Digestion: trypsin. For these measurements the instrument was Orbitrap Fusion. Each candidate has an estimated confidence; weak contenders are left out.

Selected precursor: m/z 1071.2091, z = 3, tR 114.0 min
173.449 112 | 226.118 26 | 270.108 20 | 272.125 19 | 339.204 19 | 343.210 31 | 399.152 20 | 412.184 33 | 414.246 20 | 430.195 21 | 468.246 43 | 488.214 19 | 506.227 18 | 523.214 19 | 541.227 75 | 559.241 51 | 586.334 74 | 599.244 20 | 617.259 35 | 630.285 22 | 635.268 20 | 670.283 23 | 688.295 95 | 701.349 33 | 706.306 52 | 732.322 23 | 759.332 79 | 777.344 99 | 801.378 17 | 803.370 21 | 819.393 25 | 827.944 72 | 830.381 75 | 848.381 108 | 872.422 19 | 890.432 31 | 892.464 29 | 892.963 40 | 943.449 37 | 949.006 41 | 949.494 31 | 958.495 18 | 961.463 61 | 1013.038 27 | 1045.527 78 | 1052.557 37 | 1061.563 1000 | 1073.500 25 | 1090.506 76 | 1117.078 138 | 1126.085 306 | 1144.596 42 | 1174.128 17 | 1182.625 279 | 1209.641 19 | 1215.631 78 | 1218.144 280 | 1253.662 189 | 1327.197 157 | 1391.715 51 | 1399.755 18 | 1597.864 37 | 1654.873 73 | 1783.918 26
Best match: AAEGTEFAALEPQLEGPTALAVSKEDATAPAR (0.99)
Monoisotopic mass: 3210.6045 Da | Precursor error: +0.3 ppm | Matched intensity: 86%
Explained peaks: 343.210 -> y3, 414.246 -> y4, 586.334 -> y6, 958.495 -> y9, 1045.527 -> y10, 1144.596 -> y11, 1215.631 -> y12, 1399.755 -> y14, 1597.864 -> y16, 1654.873 -> y17, 827.944 -> y17^2+, 1783.918 -> y18, 892.464 -> y18^2+, 949.006 -> y19^2+, 1013.038 -> y20^2+, 1061.563 -> y21^2+, 1126.085 -> y22^2+, 1182.625 -> y23^2+, 1218.144 -> y24^2+, 1253.662 -> y25^2+, 1327.197 -> y26^2+, 1391.715 -> y27^2+, 272.125 -> b3, 430.195 -> b5, 559.241 -> b6, 706.306 -> b7, 777.344 -> b8, 848.381 -> b9, 961.463 -> b10, 1090.506 -> b11, 1052.557 -> y21-H2O^2+, 1117.078 -> y22-H2O^2+, 1209.641 -> y24-NH3^2+, 412.184 -> b5-H2O, 541.227 -> b6-H2O, 688.295 -> b7-H2O, 759.332 -> b8-H2O, 943.449 -> b10-H2O, 226.118 -> int. PQ, 339.204 -> int. PQL, 468.246 -> int. LEPQ, 892.963 -> y18^2+ M+1